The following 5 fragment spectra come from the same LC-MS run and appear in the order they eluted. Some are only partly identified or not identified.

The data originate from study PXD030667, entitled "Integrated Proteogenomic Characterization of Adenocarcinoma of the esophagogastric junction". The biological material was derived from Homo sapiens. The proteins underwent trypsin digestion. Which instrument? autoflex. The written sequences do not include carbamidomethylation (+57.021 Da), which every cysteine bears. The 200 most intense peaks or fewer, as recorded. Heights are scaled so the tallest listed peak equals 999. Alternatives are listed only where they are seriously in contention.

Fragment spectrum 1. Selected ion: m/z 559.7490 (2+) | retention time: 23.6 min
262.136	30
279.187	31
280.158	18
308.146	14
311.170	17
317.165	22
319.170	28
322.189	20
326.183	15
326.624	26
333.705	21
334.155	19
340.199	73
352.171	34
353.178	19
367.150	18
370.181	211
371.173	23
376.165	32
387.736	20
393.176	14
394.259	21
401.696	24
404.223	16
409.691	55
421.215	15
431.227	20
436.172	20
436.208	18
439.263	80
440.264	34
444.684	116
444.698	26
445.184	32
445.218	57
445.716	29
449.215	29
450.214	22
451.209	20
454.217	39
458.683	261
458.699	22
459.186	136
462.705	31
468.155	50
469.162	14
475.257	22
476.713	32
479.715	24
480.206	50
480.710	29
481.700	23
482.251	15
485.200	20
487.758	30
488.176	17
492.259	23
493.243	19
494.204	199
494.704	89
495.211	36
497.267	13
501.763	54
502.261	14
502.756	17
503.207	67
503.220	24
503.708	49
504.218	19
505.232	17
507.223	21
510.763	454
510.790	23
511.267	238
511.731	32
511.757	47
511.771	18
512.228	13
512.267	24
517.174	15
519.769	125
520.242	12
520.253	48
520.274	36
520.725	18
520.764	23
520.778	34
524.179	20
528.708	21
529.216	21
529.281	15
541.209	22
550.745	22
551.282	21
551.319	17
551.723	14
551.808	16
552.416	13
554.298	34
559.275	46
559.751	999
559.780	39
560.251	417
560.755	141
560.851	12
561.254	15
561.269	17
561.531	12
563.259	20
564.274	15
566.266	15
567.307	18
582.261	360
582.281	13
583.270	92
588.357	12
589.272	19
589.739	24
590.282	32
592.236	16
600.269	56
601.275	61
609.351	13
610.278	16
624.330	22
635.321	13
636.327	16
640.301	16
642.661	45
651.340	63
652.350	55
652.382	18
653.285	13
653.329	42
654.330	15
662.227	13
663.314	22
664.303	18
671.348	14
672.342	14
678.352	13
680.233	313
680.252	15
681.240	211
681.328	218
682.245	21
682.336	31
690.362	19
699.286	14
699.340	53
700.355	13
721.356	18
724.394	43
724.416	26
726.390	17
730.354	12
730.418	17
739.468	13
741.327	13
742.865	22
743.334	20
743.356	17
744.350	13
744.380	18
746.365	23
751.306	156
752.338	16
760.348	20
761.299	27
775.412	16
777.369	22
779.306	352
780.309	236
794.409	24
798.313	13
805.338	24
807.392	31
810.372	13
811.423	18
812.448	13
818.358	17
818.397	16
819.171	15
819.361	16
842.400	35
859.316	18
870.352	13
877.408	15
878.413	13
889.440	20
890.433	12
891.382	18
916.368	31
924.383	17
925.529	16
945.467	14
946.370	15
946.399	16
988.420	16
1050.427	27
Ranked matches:
- RGSS[Phospho]PDVHAL	80%
- RGS[Phospho]SPDVHAL	20%
Labelled peaks (first sequence):
- 317.165: y_6-H2O²⁺
- 322.189: y_3-H2O
- 340.199: y_3
- 370.181: b_4-H3PO4
- 409.691: b_8-H3PO4²⁺
- 439.263: y_4
- 440.264: y_4+i
- 445.218: b_9-H3PO4²⁺
- 445.716: b_9-H3PO4²⁺+i
- 449.215: internal PDVH
- 458.683: b_8²⁺
- 459.186: b_8²⁺+i
- 468.155: b_4
- 469.162: b_4+i
- 481.700: y_9²⁺
- 485.200: b_9-H2O²⁺
- 494.204: b_9²⁺
- 494.704: b_9²⁺+i
- 510.763: p-H3PO4²⁺
- 511.267: p-H3PO4²⁺+i
- 511.771: p-H3PO4²⁺+2i
- 550.745: p-H2O²⁺
- 554.298: y_5
- 559.751: p²⁺
- 560.251: p²⁺+i
- 560.755: p²⁺+2i
- 561.254: p²⁺+3i
- 582.261: b_6-H3PO4
- 651.340: y_6
- 662.227: b_6-H2O
- 680.233: b_6
- 681.240: b_6+i
- 681.328: b_7-H3PO4
- 682.245: b_6+2i
- 682.336: b_7-H3PO4+i
- 751.306: a_7
- 761.299: b_7-H2O
- 779.306: b_7
- 780.309: b_7+i
- 807.392: y_8-H3PO4
- 818.397: b_8-H3PO4
- 889.440: b_9-H3PO4
- 916.368: b_8

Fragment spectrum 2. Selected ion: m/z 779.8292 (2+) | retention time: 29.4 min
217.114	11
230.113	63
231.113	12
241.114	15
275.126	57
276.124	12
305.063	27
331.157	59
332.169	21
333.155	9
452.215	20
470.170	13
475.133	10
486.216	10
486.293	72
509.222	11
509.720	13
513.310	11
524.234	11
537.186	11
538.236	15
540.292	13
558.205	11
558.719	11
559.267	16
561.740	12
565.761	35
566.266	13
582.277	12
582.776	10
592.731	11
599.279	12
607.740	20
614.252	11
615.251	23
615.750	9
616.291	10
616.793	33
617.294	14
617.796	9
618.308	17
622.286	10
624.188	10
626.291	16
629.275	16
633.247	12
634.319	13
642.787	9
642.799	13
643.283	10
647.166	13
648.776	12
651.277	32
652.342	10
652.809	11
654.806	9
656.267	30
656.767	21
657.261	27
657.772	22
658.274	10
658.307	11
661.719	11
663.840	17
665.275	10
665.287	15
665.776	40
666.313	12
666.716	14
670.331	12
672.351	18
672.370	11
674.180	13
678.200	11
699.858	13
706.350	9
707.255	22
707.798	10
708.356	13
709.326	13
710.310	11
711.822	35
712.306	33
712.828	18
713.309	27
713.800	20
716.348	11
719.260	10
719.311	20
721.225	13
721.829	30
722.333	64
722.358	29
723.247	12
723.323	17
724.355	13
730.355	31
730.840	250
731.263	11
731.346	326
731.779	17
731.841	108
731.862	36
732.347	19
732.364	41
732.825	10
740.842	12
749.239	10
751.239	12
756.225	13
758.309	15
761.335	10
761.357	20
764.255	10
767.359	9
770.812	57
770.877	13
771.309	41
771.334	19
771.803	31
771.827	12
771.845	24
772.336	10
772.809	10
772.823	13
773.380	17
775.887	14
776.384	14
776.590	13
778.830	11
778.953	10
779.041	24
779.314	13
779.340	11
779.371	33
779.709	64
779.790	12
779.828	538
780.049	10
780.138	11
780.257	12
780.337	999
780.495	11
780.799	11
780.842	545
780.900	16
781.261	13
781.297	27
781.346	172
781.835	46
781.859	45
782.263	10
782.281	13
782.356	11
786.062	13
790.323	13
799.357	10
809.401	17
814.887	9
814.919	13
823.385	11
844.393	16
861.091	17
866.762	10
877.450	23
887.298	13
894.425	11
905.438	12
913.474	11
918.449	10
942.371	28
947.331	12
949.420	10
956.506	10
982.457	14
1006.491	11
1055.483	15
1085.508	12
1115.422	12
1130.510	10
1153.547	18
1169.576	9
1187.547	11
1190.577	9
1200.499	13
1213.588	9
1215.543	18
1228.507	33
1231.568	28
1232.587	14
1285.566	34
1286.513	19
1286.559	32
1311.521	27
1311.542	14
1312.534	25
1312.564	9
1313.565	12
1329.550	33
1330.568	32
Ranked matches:
- S[Phospho]HTSEGAHLDITPN	95%
PTMs: phosphorylation on S1
Chemical formula: C61H96N19O27P
Labelled peaks:
- 230.113: y_2
- 305.063: b_2
- 331.157: y_3
- 475.133: b_4-H2O
- 509.222: b_10-H3PO4²⁺
- 509.720: b_10-H3PO4²⁺+i
- 558.205: b_10²⁺
- 559.267: y_5
- 565.761: b_11-H3PO4²⁺
- 566.266: b_11-H3PO4²⁺+i
- 616.291: b_12-H3PO4²⁺
- 656.267: b_12-H2O²⁺
- 656.767: b_12-H2O²⁺+i
- 665.287: b_12²⁺
- 672.351: y_6
- 713.800: b_13²⁺
- 730.840: p-H3PO4²⁺
- 731.346: p-H3PO4²⁺+i
- 731.841: p-H3PO4²⁺+2i
- 732.347: p-H3PO4²⁺+3i
- 770.812: p-H2O²⁺
- 771.309: p-H2O²⁺+i
- 779.828: p²⁺
- 809.401: y_7
- 887.298: b_8
- 1115.422: b_10
- 1130.510: b_11-H3PO4
- 1153.547: y_11
- 1200.499: a_11
- 1228.507: b_11
- 1231.568: b_12-H3PO4
- 1311.542: b_12-H2O
- 1329.550: b_12

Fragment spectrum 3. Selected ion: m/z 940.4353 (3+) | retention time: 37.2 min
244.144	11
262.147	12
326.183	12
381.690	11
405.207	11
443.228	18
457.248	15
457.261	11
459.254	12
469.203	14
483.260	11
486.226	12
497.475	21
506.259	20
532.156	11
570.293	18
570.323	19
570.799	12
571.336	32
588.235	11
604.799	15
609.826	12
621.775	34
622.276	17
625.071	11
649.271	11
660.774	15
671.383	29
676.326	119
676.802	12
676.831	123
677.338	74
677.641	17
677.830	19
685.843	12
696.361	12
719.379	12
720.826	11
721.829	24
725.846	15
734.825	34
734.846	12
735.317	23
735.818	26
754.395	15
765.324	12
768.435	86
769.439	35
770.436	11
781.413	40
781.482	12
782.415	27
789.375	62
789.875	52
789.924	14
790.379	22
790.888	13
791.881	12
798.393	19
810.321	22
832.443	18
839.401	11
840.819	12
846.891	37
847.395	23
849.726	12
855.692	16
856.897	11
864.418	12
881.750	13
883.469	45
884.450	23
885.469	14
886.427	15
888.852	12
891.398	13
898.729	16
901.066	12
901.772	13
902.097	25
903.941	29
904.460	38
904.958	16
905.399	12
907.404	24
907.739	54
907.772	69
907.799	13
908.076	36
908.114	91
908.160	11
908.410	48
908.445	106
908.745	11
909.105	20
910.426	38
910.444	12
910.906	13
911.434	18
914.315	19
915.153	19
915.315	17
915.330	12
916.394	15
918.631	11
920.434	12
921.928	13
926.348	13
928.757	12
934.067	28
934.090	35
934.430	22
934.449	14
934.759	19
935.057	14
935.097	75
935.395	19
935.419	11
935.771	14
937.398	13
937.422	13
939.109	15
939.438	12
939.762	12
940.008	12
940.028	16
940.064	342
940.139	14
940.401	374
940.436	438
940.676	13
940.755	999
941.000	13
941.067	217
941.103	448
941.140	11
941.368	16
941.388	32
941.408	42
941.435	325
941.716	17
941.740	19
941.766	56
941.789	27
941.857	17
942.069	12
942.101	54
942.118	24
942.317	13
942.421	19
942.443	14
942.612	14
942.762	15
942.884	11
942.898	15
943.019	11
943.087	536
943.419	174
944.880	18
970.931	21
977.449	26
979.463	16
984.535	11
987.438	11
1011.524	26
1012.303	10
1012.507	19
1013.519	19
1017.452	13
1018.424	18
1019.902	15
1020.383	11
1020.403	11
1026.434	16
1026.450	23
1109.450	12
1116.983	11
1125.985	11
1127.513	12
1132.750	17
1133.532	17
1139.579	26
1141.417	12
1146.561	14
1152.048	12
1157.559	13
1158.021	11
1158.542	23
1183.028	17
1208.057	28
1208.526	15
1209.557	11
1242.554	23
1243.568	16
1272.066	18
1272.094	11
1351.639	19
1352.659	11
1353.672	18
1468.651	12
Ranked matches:
- YLQTGRLS[Phospho]QDPEPDQQDPTLGGPAR	98%
PTMs: phosphorylation on S8
Chemical formula: C116H184N35O45P
Labelled peaks:
- 326.183: y_3-NH3
- 405.207: b_3
- 457.248: y_5
- 469.203: internal PDQQ
- 506.259: b_4
- 570.293: y_11²⁺
- 570.323: y_6
- 570.799: y_11²⁺+i
- 621.775: b_10²⁺
- 622.276: b_10²⁺+i
- 671.383: y_7
- 676.326: y_13²⁺
- 676.831: y_13²⁺+i
- 677.338: y_13²⁺+2i
- 685.843: b_12-H3PO4²⁺
- 719.379: b_6
- 734.825: b_12²⁺
- 768.435: y_8
- 769.439: y_8+i
- 770.436: y_8+2i
- 789.375: y_15²⁺
- 789.875: y_15²⁺+i
- 790.379: y_15²⁺+2i
- 791.881: b_14-H3PO4²⁺
- 846.891: y_16²⁺
- 847.395: y_16²⁺+i
- 883.469: y_9
- 907.772: p-H3PO4³⁺
- 908.114: p-H3PO4³⁺+i
- 908.445: p-H3PO4³⁺+2i
- 910.906: y_17²⁺
- 934.449: p-H2O³⁺
- 940.436: p³⁺
- 977.449: b_17-H3PO4²⁺
- 1011.524: y_10
- 1017.452: b_17-H2O²⁺
- 1026.434: b_17²⁺
- 1116.983: b_19-NH3²⁺
- 1127.513: b_9
- 1139.579: y_11
- 1208.057: y_22²⁺
- 1242.554: b_10
- 1243.568: b_10+i
- 1272.066: y_23²⁺
- 1351.639: y_13
- 1468.651: b_12

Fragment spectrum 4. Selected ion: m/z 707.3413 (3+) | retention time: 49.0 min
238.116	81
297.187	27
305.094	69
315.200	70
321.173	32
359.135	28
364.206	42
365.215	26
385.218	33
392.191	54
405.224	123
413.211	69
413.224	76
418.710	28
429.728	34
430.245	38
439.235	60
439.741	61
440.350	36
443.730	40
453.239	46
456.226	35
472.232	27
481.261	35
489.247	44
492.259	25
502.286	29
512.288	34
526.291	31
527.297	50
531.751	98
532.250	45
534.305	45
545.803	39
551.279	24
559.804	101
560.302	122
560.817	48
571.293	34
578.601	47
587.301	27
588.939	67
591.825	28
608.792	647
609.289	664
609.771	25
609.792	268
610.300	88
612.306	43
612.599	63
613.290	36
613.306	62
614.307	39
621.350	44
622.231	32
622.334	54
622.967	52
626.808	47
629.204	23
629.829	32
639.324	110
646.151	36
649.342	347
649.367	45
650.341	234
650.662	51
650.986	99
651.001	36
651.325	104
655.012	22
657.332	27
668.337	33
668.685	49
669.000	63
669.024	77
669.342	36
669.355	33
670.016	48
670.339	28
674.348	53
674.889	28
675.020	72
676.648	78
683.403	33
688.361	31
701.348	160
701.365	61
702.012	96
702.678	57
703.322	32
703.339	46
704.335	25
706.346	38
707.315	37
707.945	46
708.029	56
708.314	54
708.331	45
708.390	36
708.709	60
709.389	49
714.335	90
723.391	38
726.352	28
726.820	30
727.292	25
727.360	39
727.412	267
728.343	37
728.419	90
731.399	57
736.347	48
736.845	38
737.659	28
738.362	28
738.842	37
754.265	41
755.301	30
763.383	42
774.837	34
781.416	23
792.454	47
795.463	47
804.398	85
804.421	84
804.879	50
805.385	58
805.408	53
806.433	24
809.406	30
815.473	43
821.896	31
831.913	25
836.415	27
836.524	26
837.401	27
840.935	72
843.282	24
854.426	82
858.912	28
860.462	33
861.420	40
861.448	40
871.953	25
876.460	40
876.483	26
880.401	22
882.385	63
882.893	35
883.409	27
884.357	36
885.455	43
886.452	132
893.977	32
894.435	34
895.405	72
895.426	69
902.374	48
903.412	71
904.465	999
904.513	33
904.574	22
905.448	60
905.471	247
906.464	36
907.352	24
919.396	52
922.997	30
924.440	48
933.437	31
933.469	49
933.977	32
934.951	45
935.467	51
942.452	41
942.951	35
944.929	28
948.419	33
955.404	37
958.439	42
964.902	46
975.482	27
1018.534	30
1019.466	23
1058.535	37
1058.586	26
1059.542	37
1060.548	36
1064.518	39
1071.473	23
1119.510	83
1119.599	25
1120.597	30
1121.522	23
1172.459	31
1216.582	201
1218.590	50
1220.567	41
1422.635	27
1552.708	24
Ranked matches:
- HVPAPFPGTPGPAS[Phospho]PPAFPAK	85%
PTMs: phosphorylation on S14
Chemical formula: C98H143N24O27P
Labelled peaks:
- 297.187: y_3-H2O
- 315.200: y_3
- 364.206: y_7²⁺
- 365.215: internal VPAP
- 405.224: b_4
- 443.730: b_9-H2O²⁺
- 492.259: b_10-H2O²⁺
- 531.751: y_10²⁺
- 532.250: y_10²⁺+i
- 559.804: y_12-H3PO4²⁺
- 560.302: y_12-H3PO4²⁺+i
- 608.792: y_12²⁺
- 609.289: y_12²⁺+i
- 609.792: y_12²⁺+2i
- 621.350: a_6
- 649.342: b_6
- 650.341: b_6+i
- 701.348: p-H2O³⁺
- 727.412: y_7
- 728.419: y_7+i
- 736.347: y_15²⁺
- 736.845: y_15²⁺+i
- 809.406: y_17-H3PO4²⁺
- 854.426: b_18-H3PO4²⁺
- 886.452: b_9-H2O
- 903.412: b_18²⁺
- 904.465: b_9
- 933.437: y_19-H2O²⁺
- 942.452: y_19²⁺
- 942.951: y_19²⁺+i
- 948.419: y_9-NH3
- 1058.535: b_11
- 1059.542: b_11+i
- 1060.548: b_11+2i
- 1119.510: y_11
- 1216.582: y_12

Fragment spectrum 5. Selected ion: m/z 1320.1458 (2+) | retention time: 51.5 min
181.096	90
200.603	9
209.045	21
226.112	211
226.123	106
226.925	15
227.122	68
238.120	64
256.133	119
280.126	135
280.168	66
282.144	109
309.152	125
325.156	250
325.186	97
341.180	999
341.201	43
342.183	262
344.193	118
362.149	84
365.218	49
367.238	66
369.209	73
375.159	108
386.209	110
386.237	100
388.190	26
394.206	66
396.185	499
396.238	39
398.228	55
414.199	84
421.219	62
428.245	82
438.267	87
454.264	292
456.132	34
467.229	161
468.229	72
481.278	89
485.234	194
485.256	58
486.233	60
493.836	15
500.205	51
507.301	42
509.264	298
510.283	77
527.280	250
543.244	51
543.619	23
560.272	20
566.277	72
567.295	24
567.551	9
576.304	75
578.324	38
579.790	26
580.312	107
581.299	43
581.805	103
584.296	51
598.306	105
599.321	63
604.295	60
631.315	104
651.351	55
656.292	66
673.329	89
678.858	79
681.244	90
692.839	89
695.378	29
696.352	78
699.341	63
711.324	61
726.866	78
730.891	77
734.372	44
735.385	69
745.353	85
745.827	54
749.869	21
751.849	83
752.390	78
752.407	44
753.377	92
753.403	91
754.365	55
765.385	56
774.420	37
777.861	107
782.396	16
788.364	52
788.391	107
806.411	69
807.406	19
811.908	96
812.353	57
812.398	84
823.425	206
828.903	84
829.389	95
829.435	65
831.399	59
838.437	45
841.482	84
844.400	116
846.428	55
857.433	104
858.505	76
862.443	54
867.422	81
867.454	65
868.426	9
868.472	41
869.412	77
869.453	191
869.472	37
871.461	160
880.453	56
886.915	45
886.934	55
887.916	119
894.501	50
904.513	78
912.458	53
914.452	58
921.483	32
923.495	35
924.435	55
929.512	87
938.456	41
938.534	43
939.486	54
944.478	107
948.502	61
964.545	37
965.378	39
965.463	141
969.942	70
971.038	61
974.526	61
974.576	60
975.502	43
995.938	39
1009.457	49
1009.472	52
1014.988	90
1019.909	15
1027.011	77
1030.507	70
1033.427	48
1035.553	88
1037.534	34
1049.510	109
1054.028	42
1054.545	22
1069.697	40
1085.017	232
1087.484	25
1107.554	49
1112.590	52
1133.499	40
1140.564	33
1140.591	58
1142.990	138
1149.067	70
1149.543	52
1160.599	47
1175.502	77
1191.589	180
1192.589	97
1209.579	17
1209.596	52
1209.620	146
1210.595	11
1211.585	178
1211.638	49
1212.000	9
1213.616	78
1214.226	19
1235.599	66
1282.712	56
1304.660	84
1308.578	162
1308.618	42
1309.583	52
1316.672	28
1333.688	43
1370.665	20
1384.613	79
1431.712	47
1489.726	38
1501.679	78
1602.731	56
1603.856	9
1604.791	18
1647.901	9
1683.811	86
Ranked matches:
- LSAAPCIRPSSS[Phospho]PPTVAPASASLPQP	70%
- LSAAPCIRPSS[Phospho]SPPTVAPASASLPQP	10%
Labelled peaks (first sequence):
- 325.186: b_4-H2O
- 341.180: y_3
- 342.183: y_3+i
- 369.209: internal PTVA
- 414.199: internal PASAS
- 454.264: y_4
- 527.280: internal PASASL
- 752.390: y_8-H2O
- 753.377: y_8-NH3
- 867.454: y_9
- 869.453: b_8
- 886.915: b_17²⁺
- 948.502: b_9-H2O
- 1112.590: a_11
- 1140.591: b_11
- 1209.596: b_12-H3PO4
- 1210.595: b_12-H3PO4+i
- 1211.585: y_24-NH3²⁺
- 1213.616: b_25-H3PO4²⁺
- 1501.679: b_14
- 1602.731: b_15